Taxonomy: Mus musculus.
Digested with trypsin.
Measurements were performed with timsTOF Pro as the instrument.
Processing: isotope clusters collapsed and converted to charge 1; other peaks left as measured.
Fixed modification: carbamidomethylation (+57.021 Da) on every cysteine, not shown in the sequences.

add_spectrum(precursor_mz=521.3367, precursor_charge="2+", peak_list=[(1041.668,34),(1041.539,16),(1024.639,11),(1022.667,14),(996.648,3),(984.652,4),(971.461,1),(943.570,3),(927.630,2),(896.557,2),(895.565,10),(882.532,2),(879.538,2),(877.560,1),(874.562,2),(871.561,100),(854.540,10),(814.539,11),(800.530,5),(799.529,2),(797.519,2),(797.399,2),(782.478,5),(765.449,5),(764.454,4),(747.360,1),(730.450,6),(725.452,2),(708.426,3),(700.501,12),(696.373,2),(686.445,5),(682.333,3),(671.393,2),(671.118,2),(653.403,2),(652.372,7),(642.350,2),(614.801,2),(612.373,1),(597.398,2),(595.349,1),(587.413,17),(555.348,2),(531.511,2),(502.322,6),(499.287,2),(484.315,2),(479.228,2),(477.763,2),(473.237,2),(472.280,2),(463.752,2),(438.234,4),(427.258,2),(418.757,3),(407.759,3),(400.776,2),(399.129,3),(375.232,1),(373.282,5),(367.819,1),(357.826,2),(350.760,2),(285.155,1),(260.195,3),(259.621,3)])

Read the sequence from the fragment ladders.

Precursor: m/z 521.3367; charge: 2+; neutral mass: 1040.659 Da.

The y series is read from the C-terminus and starts from water plus a proton (19.018):
y2 260.195: +241.177 = a gap consistent with K + L/I
y3 373.282: +113.087 = L/I
y? 587.413: +214.131 = a gap consistent with L/I + T
y? 700.501: +113.088 = L/I
y? 814.539: +114.038 = N
y? 871.561: +57.022 = G
y? 984.652: +113.091 = L/I
What remains between the final y ion and the whole peptide (MH+)? 57.01 = G

The b series is read from the N-terminus and starts from a proton (1.007):
b? 782.478: +781.471 = an unread stretch
b? 895.565: +113.087 = L/I
Interval from the last b ion to the full peptide (MH+ less H2O): 128.09 = K

From these steps alone: GLGNL[gap 214.131]LLK. Each L may be isoleucine.

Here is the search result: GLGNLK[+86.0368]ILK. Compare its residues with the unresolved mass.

214.131 Da is K[+86.0368], whose residues add up to 214.132.
Whole peptide: calculated 1040.659 Da, measured 1040.659.

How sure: probable
Peaks accounted for:
871.561	y7
1041.668	p
587.413	y4
700.501	y5
814.539	y6
895.565	b8
854.540	y7-NH3
652.372	b6-NH3
765.449	b7-NH3
373.282	y3
782.478	b7
764.454	b7-H2O
438.234	b5-NH3
984.652	y8
260.195	y2
499.287	internal GNLK[+86.0368]
555.348	internal NLK[+86.0368]I
484.315	y8-NH3²⁺
797.519	y6-NH3
877.560	b8-H2O
285.155	internal LGN